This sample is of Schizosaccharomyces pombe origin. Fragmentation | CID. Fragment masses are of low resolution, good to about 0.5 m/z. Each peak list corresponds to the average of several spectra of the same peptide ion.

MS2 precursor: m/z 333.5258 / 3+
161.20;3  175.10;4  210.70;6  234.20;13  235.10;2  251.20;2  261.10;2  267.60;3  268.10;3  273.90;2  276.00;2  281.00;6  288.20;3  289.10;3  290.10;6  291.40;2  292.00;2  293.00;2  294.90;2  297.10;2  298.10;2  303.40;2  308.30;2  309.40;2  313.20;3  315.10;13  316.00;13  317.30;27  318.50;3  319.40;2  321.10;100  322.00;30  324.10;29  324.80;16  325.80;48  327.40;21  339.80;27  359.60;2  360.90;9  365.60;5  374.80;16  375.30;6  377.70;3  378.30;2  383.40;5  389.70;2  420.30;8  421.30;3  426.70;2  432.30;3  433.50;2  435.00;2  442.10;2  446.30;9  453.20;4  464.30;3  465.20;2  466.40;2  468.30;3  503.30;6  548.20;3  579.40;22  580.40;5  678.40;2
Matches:
#1 IHITNVSSK (99%)
Mods: none
Matched intensity: 34%
Bond coverage: 3 of 8
Protein: Multifunctional protein ura1 (ura1, Q09794)
Residues: 1681-1689
Organism: Schizosaccharomyces pombe
Residues whose order the peaks leave open: I1-N5, S8-K9
Peak assignments: 234.20 is y2, 321.10 is y3, 420.30 is y4, 210.70 is y4++, 579.40 is b5, 678.40 is b6, 339.80 is b6++, 421.30 is y4 isotope, 580.40 is b5 isotope